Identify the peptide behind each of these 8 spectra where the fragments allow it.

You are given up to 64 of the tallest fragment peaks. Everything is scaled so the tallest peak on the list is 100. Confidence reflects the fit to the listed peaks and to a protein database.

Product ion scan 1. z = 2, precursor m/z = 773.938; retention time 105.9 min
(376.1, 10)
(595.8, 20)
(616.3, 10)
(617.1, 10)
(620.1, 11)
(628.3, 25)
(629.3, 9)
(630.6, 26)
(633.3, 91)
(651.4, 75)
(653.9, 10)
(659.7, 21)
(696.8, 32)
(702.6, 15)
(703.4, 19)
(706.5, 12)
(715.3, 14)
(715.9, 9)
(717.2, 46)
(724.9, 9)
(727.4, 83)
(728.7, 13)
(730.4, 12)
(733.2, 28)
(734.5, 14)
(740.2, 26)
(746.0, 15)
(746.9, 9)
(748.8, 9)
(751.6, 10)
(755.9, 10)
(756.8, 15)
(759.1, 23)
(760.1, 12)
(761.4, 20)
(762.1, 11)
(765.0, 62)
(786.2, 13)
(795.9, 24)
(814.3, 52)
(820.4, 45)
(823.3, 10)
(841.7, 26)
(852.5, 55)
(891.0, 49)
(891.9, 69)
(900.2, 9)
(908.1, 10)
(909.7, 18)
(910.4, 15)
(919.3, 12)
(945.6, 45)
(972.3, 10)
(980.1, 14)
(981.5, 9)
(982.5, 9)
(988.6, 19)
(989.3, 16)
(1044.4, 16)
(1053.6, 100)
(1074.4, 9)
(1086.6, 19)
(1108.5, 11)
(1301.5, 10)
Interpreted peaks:
- 733.2: y6
- 820.4: y7 +S
- 919.3: y8 +V
- 628.3: b4
- 727.4: b5 +V
- 814.3: b6 +S
- 1074.4: b8 +PY
- 1301.5: b10 +NL
- 765.0: precursor-H2O^2
- 629.3: b4+i
Matches: {"[TMT6plex]-DIAVVSPYNLQV": 0.60, "another sequence or form": 0.40}

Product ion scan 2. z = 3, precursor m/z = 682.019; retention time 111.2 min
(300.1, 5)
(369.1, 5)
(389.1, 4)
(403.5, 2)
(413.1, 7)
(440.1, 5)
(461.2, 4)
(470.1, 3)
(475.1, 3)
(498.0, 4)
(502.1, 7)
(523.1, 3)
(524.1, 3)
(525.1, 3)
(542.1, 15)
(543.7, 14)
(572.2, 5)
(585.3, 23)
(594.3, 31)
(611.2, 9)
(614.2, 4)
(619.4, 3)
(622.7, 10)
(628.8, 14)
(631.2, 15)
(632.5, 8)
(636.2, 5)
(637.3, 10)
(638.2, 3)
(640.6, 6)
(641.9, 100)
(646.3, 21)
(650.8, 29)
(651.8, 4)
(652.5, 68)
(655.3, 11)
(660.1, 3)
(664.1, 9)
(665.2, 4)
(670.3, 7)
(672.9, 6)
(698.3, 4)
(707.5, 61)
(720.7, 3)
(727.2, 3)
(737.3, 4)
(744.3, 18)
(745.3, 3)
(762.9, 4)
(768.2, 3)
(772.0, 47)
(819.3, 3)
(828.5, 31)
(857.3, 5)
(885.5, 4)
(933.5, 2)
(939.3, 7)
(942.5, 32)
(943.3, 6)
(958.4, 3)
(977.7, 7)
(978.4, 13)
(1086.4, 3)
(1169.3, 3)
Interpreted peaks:
- 389.1: y4
- 502.1: y5 +L
- 631.2: y6 +E
- 744.3: y7 +L
- 857.3: y8 +L
- 958.4: y9 +T
- 636.2: b4
- 737.3: b5 +T
- 939.3: b7 +SD
- 1086.4: b8 +F
- 543.7: b8^2
- 594.3: b9^2 +T
- 650.8: b10^2 +L
- 707.5: b11^2 +L
- 772.0: b12^2 +E
- 828.5: b13^2 +L
- 885.5: b14^2 +N
- 942.5: b15^2 +N
- 978.4: b16^2 +A
- 614.2: y6-NH3
- 727.2: y7-NH3
- 585.3: b9-H2O^2
- 641.9: b10-H2O^2
- 745.3: y7+i
Matches: {"[TMT6plex]-ATYATSDFTLLELNNAA": 0.90}
Modified residues: a TMT 6/10/11-plex tag on the N-terminus

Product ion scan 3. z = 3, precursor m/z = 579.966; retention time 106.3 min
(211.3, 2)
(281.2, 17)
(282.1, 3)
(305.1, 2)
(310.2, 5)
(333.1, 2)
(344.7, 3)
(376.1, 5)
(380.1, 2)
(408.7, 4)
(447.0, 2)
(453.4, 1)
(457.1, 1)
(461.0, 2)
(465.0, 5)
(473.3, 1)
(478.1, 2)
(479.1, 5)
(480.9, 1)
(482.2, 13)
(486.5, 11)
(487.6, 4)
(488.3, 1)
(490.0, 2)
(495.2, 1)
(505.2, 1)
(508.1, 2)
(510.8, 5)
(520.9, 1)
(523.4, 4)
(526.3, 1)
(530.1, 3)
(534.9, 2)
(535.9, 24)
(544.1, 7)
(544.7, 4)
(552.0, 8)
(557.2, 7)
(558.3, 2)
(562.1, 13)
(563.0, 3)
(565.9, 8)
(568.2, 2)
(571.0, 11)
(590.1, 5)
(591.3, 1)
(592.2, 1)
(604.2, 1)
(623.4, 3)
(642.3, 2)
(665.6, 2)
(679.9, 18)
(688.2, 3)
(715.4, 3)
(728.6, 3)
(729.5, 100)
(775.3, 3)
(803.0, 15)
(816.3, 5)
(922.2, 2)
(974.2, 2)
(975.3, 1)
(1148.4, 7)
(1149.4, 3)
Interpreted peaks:
- 281.2: y2 +FD
- 380.1: y3 +V
- 590.1: y5 +PL
- 775.3: y7 +GQ
- 557.2: b4
- 688.2: b5 +M
- 816.3: b6 +Q
- 482.2: b7^2 +F
- 510.8: b8^2 +G
- 1148.4: b9 +Q
- 623.4: b10^2 +P
- 679.9: b11^2 +L
- 729.5: b12^2 +V
- 803.0: b13^2 +F
- 565.9: b9-H2O^2
- 558.3: b4+i
- 591.3: y5+i
- 1149.4: b9+i
Matches: {"[TMT6plex]-GAQAMQFGQPLVFD": 0.90}
Modified residues: a TMT 6/10/11-plex tag on the N-terminus

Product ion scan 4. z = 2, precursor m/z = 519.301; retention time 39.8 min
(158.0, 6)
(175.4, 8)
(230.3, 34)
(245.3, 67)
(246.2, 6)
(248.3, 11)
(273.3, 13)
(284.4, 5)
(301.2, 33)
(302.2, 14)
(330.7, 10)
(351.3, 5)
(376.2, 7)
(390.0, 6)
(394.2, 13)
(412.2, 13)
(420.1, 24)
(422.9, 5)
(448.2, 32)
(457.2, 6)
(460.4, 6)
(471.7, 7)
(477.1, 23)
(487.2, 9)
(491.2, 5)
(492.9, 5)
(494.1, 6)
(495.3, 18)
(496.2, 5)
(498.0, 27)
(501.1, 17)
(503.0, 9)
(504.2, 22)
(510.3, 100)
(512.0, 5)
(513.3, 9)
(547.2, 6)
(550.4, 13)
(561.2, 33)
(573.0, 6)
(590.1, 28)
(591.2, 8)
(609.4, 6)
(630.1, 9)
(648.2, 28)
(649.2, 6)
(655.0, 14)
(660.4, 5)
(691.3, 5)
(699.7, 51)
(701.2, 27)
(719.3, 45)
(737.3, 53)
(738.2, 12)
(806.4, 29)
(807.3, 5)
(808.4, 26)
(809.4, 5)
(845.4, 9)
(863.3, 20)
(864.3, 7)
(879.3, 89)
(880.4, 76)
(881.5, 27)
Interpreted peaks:
- 390.0: y4
- 477.1: y5 +S
- 590.1: y6 +I
- 737.3: y7 +F
- 301.2: b1 +[TMT6plex]-A
- 448.2: b2 +F
- 561.2: b3 +I
- 648.2: b4 +S
- 719.3: b5 +A
- 806.4: b6 +S
- 863.3: b7 +G
- 158.0: y1-NH3
- 845.4: b7-H2O
- 420.1: a2
- 691.3: a5
- 510.3: precursor-H2O^2
- 591.2: y6+i
- 649.2: b4+i
- 738.2: y7+i
- 807.3: b6+i
- 864.3: b7+i
Matches: {"[TMT6plex]-AFISASGR": 0.99}
Modified residues: a TMT 6/10/11-plex tag on the N-terminus

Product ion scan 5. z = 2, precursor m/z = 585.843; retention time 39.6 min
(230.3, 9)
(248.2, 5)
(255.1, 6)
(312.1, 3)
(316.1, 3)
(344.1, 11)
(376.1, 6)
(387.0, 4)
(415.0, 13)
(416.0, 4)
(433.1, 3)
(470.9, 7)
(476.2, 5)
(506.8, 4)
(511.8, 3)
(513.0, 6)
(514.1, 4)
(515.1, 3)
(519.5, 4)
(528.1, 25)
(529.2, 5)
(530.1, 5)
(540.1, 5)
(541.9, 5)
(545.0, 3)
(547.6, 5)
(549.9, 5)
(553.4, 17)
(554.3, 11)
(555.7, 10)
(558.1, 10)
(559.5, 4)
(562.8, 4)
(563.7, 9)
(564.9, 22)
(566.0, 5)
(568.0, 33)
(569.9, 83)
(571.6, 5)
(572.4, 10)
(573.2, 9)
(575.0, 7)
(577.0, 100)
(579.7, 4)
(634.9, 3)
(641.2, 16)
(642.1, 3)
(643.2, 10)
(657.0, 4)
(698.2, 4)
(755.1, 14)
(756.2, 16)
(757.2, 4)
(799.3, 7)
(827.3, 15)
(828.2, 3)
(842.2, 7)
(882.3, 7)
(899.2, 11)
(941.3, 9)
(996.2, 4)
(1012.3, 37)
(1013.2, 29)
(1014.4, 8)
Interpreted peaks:
- 530.1: y5
- 643.2: y6 +I
- 756.2: y7 +I
- 827.3: y8 +A
- 344.1: b1 +[TMT6plex]-N
- 415.0: b2 +A
- 528.1: b3 +I
- 641.2: b4 +I
- 899.2: b7 +NSG
- 513.0: y5-NH3
- 882.3: b7-NH3
- 316.1: a1
- 387.0: a2
- 577.0: precursor-H2O^2
- 529.2: b3+i
- 642.1: b4+i
- 757.2: y7+i
- 828.2: y8+i
Matches: {"[TMT6plex]-NAIINSGPR": 0.99}
Modified residues: a TMT 6/10/11-plex tag on the N-terminus

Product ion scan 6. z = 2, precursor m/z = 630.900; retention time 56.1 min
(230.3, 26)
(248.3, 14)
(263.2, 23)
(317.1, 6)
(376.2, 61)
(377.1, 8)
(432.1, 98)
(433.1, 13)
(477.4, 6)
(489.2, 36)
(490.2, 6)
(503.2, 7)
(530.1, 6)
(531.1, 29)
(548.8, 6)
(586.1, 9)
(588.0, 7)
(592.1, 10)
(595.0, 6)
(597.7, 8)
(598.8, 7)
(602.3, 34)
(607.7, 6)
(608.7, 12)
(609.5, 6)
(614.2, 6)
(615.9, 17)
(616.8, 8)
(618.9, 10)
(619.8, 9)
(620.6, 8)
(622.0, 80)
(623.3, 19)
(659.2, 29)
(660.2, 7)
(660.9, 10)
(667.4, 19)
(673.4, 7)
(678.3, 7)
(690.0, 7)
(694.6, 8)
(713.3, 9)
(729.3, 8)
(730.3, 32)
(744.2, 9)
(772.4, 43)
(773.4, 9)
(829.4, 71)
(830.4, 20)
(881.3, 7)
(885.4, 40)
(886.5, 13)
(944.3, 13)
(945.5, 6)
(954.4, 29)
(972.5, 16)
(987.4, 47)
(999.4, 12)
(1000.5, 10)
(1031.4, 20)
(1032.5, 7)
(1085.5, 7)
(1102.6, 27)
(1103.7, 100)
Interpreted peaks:
- 376.2: y1 +K[TMT6plex]
- 489.2: y2 +I
- 602.3: y3 +L
- 730.3: y4 +Q
- 829.4: y5 +V
- 944.3: y6 +D
- 317.1: b1 +[TMT6plex]-S
- 432.1: b2 +D
- 531.1: b3 +V
- 659.2: b4 +Q
- 772.4: b5 +L
- 885.4: b6 +I
- 713.3: y4-NH3
- 503.2: a3
- 622.0: precursor-H2O^2
- 377.1: y1+i
- 433.1: b2+i
- 490.2: y2+i
- 660.2: b4+i
- 773.4: b5+i
- 830.4: y5+i
- 886.5: b6+i
- 945.5: y6+i
Matches: {"[TMT6plex]-SDVQLIK[TMT6plex]": 0.99}
Modified residues: a TMT 6/10/11-plex tag on the N-terminus and a TMT 6/10/11-plex tag on K7

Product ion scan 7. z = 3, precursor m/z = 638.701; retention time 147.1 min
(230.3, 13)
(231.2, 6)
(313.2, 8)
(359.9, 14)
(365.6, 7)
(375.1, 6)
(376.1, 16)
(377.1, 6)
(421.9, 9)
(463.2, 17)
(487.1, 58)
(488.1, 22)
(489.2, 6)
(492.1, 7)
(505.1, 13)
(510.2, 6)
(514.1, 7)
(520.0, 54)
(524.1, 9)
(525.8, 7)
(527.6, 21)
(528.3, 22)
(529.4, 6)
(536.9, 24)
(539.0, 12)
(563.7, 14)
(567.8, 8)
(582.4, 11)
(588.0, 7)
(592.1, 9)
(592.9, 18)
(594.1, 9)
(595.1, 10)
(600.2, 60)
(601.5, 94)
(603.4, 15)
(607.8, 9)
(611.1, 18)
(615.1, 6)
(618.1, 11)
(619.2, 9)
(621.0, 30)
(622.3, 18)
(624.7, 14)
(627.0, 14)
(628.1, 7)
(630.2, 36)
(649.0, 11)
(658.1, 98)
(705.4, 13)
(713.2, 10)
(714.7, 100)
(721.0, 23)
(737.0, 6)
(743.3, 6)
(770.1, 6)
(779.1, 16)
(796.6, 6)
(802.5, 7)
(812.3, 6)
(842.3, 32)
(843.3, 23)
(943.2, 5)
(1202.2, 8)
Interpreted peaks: none
Matches: unknown

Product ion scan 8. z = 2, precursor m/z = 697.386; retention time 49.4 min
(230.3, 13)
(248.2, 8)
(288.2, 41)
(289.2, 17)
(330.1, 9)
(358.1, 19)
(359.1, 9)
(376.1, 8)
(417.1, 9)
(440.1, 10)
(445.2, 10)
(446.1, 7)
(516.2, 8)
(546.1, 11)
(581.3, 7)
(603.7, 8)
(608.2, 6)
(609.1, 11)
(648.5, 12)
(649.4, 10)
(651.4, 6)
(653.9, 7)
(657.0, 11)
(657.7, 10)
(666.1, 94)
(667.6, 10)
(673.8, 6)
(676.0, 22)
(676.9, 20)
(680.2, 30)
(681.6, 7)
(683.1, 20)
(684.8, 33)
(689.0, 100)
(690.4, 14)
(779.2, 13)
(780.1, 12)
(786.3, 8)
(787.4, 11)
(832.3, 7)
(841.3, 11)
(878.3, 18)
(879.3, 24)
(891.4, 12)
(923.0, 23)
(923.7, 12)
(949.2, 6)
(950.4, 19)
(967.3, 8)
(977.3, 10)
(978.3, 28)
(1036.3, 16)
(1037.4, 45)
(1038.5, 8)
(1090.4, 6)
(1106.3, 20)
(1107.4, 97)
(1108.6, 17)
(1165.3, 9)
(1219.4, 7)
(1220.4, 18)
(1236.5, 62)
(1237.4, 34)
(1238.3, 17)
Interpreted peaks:
- 288.2: y2 +LR
- 516.2: y4 +VE
- 786.3: y7 +GNV
- 949.2: y8 +Y
- 1036.3: y9 +S
- 358.1: b1 +[TMT6plex]-Q
- 445.2: b2 +S
- 608.2: b3 +Y
- 779.2: b5 +GN
- 878.3: b6 +V
- 977.3: b7 +V
- 1106.3: b8 +E
- 1219.4: b9 +L
- 330.1: a1
- 417.1: y3 or a2
- 689.0: precursor-NH3^2
Matches: {"[TMT6plex]-QSYGNVVELR": 0.99}
Modified residues: a TMT 6/10/11-plex tag on the N-terminus

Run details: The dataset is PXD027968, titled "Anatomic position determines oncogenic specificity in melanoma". Source organism: Homo sapiens. The study asks why CRKL amplification drives acral melanoma and identifies CRKL interaction partners by immunoprecipitation mass spectrometry. A melanoma cell line overexpressing V5-tagged CRKL was compared with one overexpressing untagged CRKL, with anti-V5 pull-downs in replicates combined into one TMT11-plex set. Sample details: strain: WM3918; material: melanoma cells; genotype: CRKL overexpression; extract: anti-V5 immunoprecipitation; multiplexed groups: V5-tagged CRKL bait (6 replicates) and untagged CRKL control (5 replicates). Digestion: trypsin. Tandem mass spectra were obtained on Orbitrap Fusion Lumos by means of CID fragmentation. Fragment tolerance: 0.5 m/z.